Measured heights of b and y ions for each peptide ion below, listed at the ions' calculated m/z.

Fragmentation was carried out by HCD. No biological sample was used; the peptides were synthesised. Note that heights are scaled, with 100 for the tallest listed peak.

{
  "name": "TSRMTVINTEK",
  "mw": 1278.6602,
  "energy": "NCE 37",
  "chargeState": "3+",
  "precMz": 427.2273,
  "mzs": [147.113, 173.098, 189.087, 276.155, 345.188, 377.203, 476.229, 491.246, 577.276, 604.330, 676.345, 703.398, 903.472, 1004.519],
  "intensities": [98, 6, 18, 34, 49, 59, 31, 85, 100, 86, 65, 5, 5, 5],
  "ion": ["y1", "b3(2+)", "b2", "y2", "b3", "y3", "b4", "y4", "b5", "y5", "b6", "y6", "b8", "b9"]
}

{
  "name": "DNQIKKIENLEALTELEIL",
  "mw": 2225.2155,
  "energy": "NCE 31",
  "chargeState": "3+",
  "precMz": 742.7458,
  "mzs": [132.102, 230.077, 245.186, 358.136, 374.229, 471.220, 485.272, 542.293, 598.835, 599.315, 663.357, 698.875, 727.410, 755.417, 805.941, 870.462, 927.004, 969.536, 991.526, 1048.068],
  "intensities": [32, 3, 72, 27, 2, 18, 2, 3, 3, 3, 8, 22, 7, 30, 21, 100, 32, 5, 57, 4],
  "ion": ["y1", "b2", "y2", "b3", "y3", "b4", "b8(2+)", "b9(2+)", "b10(2+)", "b5", "b11(2+)", "b12(2+)", "b6", "b13(2+)", "b14(2+)", "b15(2+)", "b16(2+)", "b8", "b17(2+)", "b18(2+)"]
}

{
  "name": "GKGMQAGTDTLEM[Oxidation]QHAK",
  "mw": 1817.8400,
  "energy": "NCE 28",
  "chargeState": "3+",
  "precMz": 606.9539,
  "mzs": [147.113, 186.124, 218.150, 315.655, 355.209, 374.186, 380.176, 436.718, 474.216, 483.267, 487.242, 502.244, 544.756, 573.281, 595.280, 623.790, 630.303, 659.309, 723.338, 731.350, 759.345, 788.858, 801.356, 817.369, 836.875, 846.377, 872.429, 947.425, 973.477, 1060.509, 1088.504, 1189.552, 1246.573, 1317.610],
  "intensities": [17, 57, 26, 9, 22, 9, 13, 17, 22, 13, 30, 13, 9, 13, 39, 17, 52, 30, 17, 9, 100, 13, 9, 91, 13, 35, 35, 43, 17, 9, 9, 9, 9, 4],
  "ion": ["y1", "b2", "y2", "y5(2+)", "y3", "b4", "y6(2+)", "y7(2+)", "b10(2+)", "y4", "y8(2+)", "b5", "y9(2+)", "b6", "y10(2+)", "y11(2+)", "y5", "y12(2+)", "y13(2+)", "b8", "y6", "y14(2+)", "b15(2+)", "y15(2+)", "b16(2+)", "b9", "y7", "b10", "y8", "b11", "y9", "y10", "y11", "y12"]
}

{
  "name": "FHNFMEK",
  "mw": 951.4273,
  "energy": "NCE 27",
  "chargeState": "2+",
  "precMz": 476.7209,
  "mzs": [147.113, 276.155, 285.135, 399.178, 403.187, 407.196, 546.246, 554.264, 668.307, 677.286, 805.366, 806.329],
  "intensities": [19, 9, 58, 12, 100, 9, 9, 10, 66, 8, 11, 11],
  "ion": ["y1", "y2", "b2", "b3", "y6(2+)", "y3", "b4", "y4", "y5", "b5", "y6", "b6"]
}

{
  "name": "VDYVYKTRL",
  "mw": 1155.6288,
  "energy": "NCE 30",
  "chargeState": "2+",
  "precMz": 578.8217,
  "mzs": [215.103, 288.203, 340.708, 378.166, 389.251, 390.242, 471.774, 477.234, 513.274, 517.346, 529.287, 680.409, 779.477, 942.541, 1057.568],
  "intensities": [24, 3, 8, 58, 16, 13, 93, 10, 8, 29, 50, 100, 35, 21, 12],
  "ion": ["b2", "y2", "y5(2+)", "b3", "y3", "y6(2+)", "y7(2+)", "b4", "b8(2+)", "y4", "y8(2+)", "y5", "y6", "y7", "y8"]
}

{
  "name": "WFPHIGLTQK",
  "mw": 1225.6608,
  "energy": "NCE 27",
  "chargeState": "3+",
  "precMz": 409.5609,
  "mzs": [147.113, 275.171, 284.637, 330.208, 334.155, 341.179, 376.219, 398.737, 447.264, 476.756, 489.303, 520.798, 546.325, 568.267, 659.409, 796.468, 893.520],
  "intensities": [16, 8, 2, 5, 5, 2, 17, 100, 86, 2, 7, 29, 76, 5, 45, 15, 2],
  "ion": ["y1", "y2", "b4(2+)", "y6(2+)", "b2", "b5(2+)", "y3", "y7(2+)", "y8(2+)", "b8(2+)", "y4", "y9(2+)", "y5", "b4", "y6", "y7", "y8"]
}

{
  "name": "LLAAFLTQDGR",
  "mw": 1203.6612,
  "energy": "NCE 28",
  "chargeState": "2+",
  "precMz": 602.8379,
  "mzs": [175.119, 227.175, 232.140, 298.213, 347.167, 369.250, 418.717, 454.235, 475.226, 489.754, 516.318, 546.296, 576.274, 629.402, 689.358, 836.426, 907.463, 978.500, 1091.584],
  "intensities": [2, 79, 19, 52, 8, 17, 6, 2, 16, 3, 14, 2, 68, 4, 62, 69, 46, 100, 5],
  "ion": ["y1", "b2", "y2", "b3", "y3", "b4", "y7(2+)", "y8(2+)", "y4", "y9(2+)", "b5", "y10(2+)", "y5", "b6", "y6", "y7", "y8", "y9", "y10"]
}

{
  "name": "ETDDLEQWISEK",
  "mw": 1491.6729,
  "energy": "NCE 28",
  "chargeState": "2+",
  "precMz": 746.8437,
  "mzs": [147.113, 231.098, 276.155, 346.124, 363.187, 461.151, 476.271, 516.772, 574.235, 662.351, 682.322, 703.278, 790.409, 831.337, 919.452, 1017.416, 1032.536, 1130.500, 1147.563, 1262.590, 1363.638],
  "intensities": [15, 12, 11, 3, 100, 9, 34, 2, 7, 45, 2, 5, 54, 4, 90, 6, 27, 5, 19, 41, 2],
  "ion": ["y1", "b2", "y2", "b3", "y3", "b4", "y4", "y8(2+)", "b5", "y5", "y11(2+)", "b6", "y6", "b7", "y7", "b8", "y8", "b9", "y9", "y10", "y11"]
}

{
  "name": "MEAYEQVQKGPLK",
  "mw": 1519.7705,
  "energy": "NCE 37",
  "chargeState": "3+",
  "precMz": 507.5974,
  "mzs": [147.113, 260.197, 261.090, 332.127, 357.250, 414.271, 449.279, 513.801, 542.366, 595.332, 630.851, 670.425, 695.372, 769.493, 897.552, 1026.594, 1189.658],
  "intensities": [76, 10, 57, 24, 30, 100, 9, 12, 54, 18, 17, 41, 4, 58, 33, 35, 7],
  "ion": ["y1", "y2", "b2", "b3", "y3", "y4", "y8(2+)", "y9(2+)", "y5", "y10(2+)", "y11(2+)", "y6", "y12(2+)", "y7", "y8", "y9", "y10"]
}

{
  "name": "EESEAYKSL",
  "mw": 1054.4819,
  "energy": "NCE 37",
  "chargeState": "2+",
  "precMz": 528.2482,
  "mzs": [132.102, 219.134, 259.092, 346.124, 347.229, 475.167, 510.292, 581.329, 710.372, 797.404],
  "intensities": [27, 34, 28, 6, 100, 3, 28, 39, 9, 17],
  "ion": ["y1", "y2", "b2", "b3", "y3", "b4", "y4", "y5", "y6", "y7"]
}

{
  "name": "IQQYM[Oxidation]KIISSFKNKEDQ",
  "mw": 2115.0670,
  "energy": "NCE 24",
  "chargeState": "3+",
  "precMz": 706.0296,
  "mzs": [147.076, 242.150, 262.103, 370.208, 381.193, 391.146, 404.705, 454.727, 461.247, 498.243, 517.789, 519.241, 533.272, 541.759, 561.305, 598.301, 633.284, 654.843, 678.355, 718.891, 742.403, 761.379, 792.409, 799.424, 808.402, 863.471, 873.940, 908.447, 921.486, 927.993, 937.969, 985.506, 995.479, 1001.999, 1034.570, 1082.511, 1195.595, 1308.679],
  "intensities": [36, 85, 16, 19, 4, 2, 6, 5, 16, 7, 6, 4, 4, 16, 4, 12, 19, 5, 3, 7, 4, 16, 9, 4, 7, 7, 40, 11, 15, 12, 100, 37, 11, 7, 6, 27, 7, 2],
  "ion": ["y1", "b2", "y2", "b3", "y6(2+)", "y3", "b6(2+)", "y7(2+)", "b7(2+)", "y8(2+)", "b8(2+)", "y4", "b4", "y9(2+)", "b9(2+)", "y10(2+)", "y5", "y11(2+)", "b11(2+)", "y12(2+)", "b12(2+)", "y6", "y13(2+)", "b13(2+)", "b6", "b14(2+)", "y14(2+)", "y7", "b7", "b15(2+)", "y15(2+)", "b16(2+)", "y8", "y16(2+)", "b8", "y9", "y10", "y11"]
}